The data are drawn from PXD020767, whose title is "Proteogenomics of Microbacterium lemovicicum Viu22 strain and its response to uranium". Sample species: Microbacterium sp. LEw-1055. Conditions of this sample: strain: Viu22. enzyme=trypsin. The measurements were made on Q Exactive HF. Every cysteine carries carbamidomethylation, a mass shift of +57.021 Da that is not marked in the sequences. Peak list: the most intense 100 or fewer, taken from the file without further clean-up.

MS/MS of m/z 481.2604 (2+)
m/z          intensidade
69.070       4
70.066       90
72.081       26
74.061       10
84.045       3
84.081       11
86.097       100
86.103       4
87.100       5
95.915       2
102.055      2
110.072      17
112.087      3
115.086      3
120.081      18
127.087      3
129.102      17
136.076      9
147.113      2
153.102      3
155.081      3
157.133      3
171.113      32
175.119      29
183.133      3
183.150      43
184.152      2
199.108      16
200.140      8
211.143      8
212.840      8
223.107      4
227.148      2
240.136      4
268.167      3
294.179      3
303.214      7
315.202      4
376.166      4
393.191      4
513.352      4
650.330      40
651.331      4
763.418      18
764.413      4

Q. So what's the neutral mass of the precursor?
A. In daltons, 960.506, from (m/z − 1.00728) × 2.

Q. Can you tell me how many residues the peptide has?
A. Peptide length = 9 residues.

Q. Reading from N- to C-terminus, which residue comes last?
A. Arginine [R].

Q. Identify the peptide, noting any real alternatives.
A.
#1 TPIGTVMSR (firm, 99%)

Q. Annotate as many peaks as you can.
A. 70.066 [imm P], 72.081 [imm V], 74.061 [a1], 86.097 [imm L/I], 87.100 [imm L/I M+1], 112.087 [imm R-17], 171.113 [a2], 175.119 [y1], 183.150 [internal-PI-28], 184.152 [internal-PI-28 M+1], 199.108 [b2], 211.143 [internal-PI], 268.167 [internal-PIG], 294.179 [b3-18], 376.166 [y3-17], 393.191 [y3], 650.330 [y6], 651.331 [y6 M+1], 763.418 [y7]